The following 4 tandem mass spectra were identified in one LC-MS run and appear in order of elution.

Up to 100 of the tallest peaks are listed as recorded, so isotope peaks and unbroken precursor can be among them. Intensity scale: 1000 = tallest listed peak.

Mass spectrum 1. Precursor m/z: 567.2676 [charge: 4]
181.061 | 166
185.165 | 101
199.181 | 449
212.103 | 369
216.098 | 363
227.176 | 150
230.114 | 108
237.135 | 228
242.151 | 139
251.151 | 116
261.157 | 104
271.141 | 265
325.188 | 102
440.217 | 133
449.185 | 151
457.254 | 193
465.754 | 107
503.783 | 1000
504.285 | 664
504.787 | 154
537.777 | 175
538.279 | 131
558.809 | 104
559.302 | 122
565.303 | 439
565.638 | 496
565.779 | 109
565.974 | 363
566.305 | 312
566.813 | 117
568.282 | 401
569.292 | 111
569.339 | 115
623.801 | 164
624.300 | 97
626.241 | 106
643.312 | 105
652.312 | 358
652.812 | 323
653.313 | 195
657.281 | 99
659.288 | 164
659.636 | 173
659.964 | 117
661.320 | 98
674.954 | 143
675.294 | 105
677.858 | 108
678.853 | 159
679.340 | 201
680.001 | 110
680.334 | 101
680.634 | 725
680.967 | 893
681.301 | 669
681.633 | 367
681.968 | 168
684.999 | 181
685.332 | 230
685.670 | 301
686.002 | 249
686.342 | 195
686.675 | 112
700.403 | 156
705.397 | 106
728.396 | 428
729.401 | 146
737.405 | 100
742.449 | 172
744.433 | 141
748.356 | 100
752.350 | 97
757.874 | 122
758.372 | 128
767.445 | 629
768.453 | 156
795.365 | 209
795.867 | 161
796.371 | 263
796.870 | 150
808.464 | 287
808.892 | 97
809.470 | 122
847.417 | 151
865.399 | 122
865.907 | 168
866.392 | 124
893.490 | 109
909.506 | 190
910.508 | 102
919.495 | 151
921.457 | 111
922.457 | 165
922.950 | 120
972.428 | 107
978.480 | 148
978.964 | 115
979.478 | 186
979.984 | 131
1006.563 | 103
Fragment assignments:
y3 261.157
y10++ 537.777
y12++ 623.801
y13++ 652.312
y19+++ 680.634
b2 227.176
y13-H2O++ 643.312
a2 199.181
y10++ isotope 538.279
y12++ isotope 624.300
y13++ isotope 652.812
y13++ 2nd isotope 653.313
y19+++ isotope 680.967
y19+++ 2nd isotope 681.301
y19+++ 3rd isotope 681.633
Likeliest peptide: IIPGFM(+15.99)C(+57.02)QGGDFTRHNGTGGK
Probability: 90%
Alternatives: nothing close
Precursor mass error: -0.3 ppm; Organism: Homo sapiens; Measured neutral mass: 2265.041 Da

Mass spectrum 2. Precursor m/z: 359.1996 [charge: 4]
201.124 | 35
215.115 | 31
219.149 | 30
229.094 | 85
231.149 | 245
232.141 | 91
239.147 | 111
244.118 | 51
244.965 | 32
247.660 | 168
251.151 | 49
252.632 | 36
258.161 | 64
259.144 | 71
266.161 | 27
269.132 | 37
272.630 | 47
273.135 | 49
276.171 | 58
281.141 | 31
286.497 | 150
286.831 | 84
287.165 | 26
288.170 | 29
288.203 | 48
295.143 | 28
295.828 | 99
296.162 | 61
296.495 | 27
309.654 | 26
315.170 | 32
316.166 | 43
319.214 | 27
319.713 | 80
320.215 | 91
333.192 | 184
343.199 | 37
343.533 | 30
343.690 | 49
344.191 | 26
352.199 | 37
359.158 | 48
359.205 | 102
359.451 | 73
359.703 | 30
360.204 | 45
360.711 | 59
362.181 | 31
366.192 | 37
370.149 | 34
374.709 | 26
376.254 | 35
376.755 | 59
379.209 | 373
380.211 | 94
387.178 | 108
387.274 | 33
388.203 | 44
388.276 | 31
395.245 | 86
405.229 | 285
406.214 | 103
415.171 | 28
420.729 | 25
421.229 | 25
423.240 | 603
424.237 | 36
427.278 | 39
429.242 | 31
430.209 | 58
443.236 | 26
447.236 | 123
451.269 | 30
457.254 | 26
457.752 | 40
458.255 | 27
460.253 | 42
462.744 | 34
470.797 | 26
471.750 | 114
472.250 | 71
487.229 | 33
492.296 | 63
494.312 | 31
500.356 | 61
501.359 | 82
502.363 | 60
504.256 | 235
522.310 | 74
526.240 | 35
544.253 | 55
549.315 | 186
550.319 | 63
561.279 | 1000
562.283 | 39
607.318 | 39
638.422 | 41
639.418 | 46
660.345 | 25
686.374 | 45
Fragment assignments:
y2 232.141
y3 379.209
y4 492.296
y5 549.315
y6 686.374
y6++ 343.690
y8++ 457.254
b2 266.161
b7++ 374.709
b8++ 443.236
b8+++ 295.828
b9++ 471.750
y2-NH3 215.115
y3-NH3 362.181
b5-NH3 504.256
b5-NH3++ 252.632
b6-NH3++ 309.654
b7-NH3++ 366.192
b9-H2O++ 462.744
b8+++ isotope 296.162
b8+++ 2nd isotope 296.495
y6++ isotope 344.191
y3 isotope 380.211
b9++ isotope 472.250
y5 isotope 550.319
Likeliest peptide: HKTGPNLHGLFGR
Probability: 99%
Alternatives: nothing close
Precursor mass error: +0.4 ppm; Measured neutral mass: 1432.769 Da

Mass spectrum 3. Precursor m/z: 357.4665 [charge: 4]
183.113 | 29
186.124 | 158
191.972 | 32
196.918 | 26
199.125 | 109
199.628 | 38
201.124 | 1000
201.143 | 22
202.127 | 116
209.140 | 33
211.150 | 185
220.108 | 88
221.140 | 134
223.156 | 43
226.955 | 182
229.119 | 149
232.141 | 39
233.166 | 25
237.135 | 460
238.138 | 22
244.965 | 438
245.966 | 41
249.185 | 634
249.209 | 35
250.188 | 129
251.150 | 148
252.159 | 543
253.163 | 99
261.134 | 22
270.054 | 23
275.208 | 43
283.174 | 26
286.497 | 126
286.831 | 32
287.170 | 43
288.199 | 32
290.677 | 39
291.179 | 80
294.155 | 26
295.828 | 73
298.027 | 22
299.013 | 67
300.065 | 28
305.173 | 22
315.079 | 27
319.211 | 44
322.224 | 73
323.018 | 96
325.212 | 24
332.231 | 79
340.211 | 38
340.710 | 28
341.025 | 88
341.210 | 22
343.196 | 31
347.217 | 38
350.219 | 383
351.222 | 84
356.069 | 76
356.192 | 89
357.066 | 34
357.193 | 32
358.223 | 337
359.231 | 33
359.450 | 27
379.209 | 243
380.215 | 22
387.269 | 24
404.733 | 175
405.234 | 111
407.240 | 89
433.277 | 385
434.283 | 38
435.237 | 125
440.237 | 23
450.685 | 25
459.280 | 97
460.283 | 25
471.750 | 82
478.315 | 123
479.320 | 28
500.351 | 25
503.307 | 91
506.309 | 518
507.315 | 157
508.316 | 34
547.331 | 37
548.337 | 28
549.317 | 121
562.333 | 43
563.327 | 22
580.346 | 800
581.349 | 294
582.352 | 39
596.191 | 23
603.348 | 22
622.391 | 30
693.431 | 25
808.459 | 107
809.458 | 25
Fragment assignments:
y2 275.208
y3 332.231
y4 433.277
y5 580.346
y5++ 290.677
y6 693.431
y6++ 347.217
y7 808.459
y7++ 404.733
b2 237.135
b3 350.219
b5 506.309
y5-H2O 562.333
a2 209.140
a3 322.224
a5 478.315
internal-TGK 287.170
internal-HLVG 407.240
b2 isotope 238.138
b3 isotope 351.222
y7++ isotope 405.234
y4 isotope 434.283
a5 isotope 479.320
b5 isotope 507.315
b5 2nd isotope 508.316
y5 isotope 581.349
y5 2nd isotope 582.352
y7 isotope 809.458
Likeliest peptide: VHLVGIDIFTGKK
Probability: 99%
Alternatives: nothing close
Precursor mass error: +1.8 ppm; Measured neutral mass: 1425.837 Da

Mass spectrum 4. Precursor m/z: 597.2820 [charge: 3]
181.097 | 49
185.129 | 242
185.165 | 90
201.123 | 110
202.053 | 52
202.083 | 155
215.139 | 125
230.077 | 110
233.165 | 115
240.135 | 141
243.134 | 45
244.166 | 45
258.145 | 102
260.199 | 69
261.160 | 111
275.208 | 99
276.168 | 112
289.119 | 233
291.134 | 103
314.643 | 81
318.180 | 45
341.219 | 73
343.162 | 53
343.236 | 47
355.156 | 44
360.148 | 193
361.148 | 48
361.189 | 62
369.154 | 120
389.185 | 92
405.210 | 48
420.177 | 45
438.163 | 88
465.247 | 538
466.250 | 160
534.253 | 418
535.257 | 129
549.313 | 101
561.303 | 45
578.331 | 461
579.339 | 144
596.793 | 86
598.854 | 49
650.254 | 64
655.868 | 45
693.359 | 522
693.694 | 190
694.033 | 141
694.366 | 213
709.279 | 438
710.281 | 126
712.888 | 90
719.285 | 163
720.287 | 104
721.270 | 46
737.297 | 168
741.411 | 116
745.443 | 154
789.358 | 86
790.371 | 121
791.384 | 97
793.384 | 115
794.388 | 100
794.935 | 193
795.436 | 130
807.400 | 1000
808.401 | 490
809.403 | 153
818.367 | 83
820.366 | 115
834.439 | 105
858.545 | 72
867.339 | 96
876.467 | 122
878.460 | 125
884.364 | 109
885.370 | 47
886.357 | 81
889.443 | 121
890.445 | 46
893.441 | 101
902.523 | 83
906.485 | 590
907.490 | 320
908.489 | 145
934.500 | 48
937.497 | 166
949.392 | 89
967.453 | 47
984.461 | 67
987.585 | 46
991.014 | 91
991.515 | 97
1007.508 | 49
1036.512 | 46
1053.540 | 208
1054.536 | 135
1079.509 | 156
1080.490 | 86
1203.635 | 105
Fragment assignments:
y6 793.384
y8 1053.540
b4 389.185
b7 737.297
b8 884.364
y7-NH3 889.443
y8-NH3 1036.512
b7-H2O 719.285
b8-CH4SO 820.366
b8-NH3 867.339
a4 361.189
b7-H2O isotope 720.287
y6 isotope 794.388
b8 isotope 885.370
y7-NH3 isotope 890.445
y8 isotope 1054.536
Likeliest peptide: AM(+15.99)GIM(+15.99)NSFLNDIFER
Probability: 90%
Alternatives: nothing close
Precursor mass error: +3.7 ppm; Measured neutral mass: 1788.824 Da

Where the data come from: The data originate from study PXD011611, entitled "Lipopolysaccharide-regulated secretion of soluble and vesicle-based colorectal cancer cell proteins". Material from Homo sapiens was analysed. Recorded for this sample: health: colorectal cancer. The enzyme used for digestion was trypsin. Mass spectrometer: Q Exactive. Fragmentation method: HCD.